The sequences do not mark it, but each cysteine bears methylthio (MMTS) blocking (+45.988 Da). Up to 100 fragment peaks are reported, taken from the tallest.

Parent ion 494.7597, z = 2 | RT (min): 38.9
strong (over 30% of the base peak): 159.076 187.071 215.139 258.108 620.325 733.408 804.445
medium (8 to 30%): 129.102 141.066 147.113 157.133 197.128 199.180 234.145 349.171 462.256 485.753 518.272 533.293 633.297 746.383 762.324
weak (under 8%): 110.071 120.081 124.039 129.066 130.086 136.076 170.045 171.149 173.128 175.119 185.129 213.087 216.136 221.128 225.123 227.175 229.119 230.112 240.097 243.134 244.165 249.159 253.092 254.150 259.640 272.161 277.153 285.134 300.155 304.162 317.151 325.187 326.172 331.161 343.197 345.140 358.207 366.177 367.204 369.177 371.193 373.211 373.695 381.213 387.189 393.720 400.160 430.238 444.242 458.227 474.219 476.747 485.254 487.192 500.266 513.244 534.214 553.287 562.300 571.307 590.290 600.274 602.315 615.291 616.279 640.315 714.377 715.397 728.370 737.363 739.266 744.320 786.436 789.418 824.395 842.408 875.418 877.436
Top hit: EILDHFSK (confident)
Chemical formula: C45H69N11O14 | Calculated mass: 987.5025 Da | Precursor error: +2.3 ppm | Explained intensity: 28% | Residues whose order the peaks leave open: none
Identified fragments:
147.113,y1
234.145,y2
381.213,y3
518.272,y4
259.640,y4²⁺
633.297,y5
317.151,y5²⁺
746.383,y6
373.695,y6²⁺
430.238,y7²⁺
243.134,b2
842.408,b7
129.102,y1-H2O
130.086,y1-NH3
216.136,y2-H2O
500.266,y4-H2O
615.291,y5-H2O
728.370,y6-H2O
225.123,b2-H2O
590.290,b5-H2O
737.363,b6-H2O
824.395,b7-H2O
215.139,a2
485.753,prec-H2O²⁺
366.177,internal LDH
400.160,internal DHF
487.192,internal DHFS
513.244,internal LDHF
110.071,imm H
120.081,imm F

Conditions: Source species: Rattus norvegicus. Sample conditions: strain: BXH6 recombinant inbred; material: liver; genotype: wild type. The proteins were cleaved with trypsin. Fragmentation: HCD; instrument: Orbitrap Exploris 480.